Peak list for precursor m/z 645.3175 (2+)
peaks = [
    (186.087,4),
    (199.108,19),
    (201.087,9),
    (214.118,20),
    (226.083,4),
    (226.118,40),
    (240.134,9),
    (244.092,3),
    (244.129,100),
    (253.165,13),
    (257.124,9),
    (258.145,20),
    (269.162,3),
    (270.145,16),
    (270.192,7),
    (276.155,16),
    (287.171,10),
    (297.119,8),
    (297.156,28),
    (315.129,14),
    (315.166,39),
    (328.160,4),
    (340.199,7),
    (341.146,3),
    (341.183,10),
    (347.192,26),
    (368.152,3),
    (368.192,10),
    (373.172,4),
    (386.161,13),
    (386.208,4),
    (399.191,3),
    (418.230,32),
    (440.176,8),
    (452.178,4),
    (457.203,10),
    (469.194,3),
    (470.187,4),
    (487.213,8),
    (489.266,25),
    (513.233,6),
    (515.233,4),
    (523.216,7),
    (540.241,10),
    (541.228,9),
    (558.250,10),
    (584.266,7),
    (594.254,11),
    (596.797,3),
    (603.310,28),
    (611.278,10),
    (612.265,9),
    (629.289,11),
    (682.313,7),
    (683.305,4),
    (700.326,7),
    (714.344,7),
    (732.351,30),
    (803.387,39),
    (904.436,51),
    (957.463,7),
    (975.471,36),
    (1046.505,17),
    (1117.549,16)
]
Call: TAAAATAENAAAEK [fairly high, 90%]
Mods: none | Monoisotopic mass: 1288.6259 Da | Precursor error: -4.2 ppm | Bond coverage: 11 of 13 | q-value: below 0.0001 | Species: Leishmania mexicana | Neutral mass: 1288.620 Da | Order not fixed by the main ion series: T1-A2, E13-K14
Ions assigned:
244.129 → b3
904.436 → y9
226.118 → b3-H2O
315.166 → b4
803.387 → y8
975.471 → y10
418.230 → y4
732.351 → y7
603.310 → y6
297.156 → b4-H2O
347.192 → y3
489.266 → y5
258.145 → y2-H2O
214.118 → internal AAA
1046.505 → y11
276.155 → y2
1117.549 → y12
315.129 → internal AEN
368.192 → b5-H2O
287.171 → a4
257.124 → internal NAA
201.087 → internal AE
297.119 → internal AEN-H2O
957.463 → y10-H2O
714.344 → y7-H2O
328.160 → internal NAAA
186.087 → internal NA
386.208 → b5
373.172 → internal ATAE
226.083 → internal EN-H2O
244.092 → internal EN

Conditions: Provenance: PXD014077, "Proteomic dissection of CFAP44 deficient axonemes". The sample was taken from Leishmania mexicana MHOM/GT/2001/U1103. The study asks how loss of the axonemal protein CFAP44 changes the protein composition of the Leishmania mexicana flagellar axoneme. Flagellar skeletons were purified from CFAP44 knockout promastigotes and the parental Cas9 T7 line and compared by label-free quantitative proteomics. The sample: strain: MHOM/GT/2001/U1103 Cas9 T7; material: flagellar skeletons (axonemes) of promastigotes; genotype: parental (Cas9 T7); extract: detergent- and salt-insoluble flagellar skeleton fraction. Proteins were proteolysed with trypsin. Fragmentation: HCD; instrument: Q Exactive.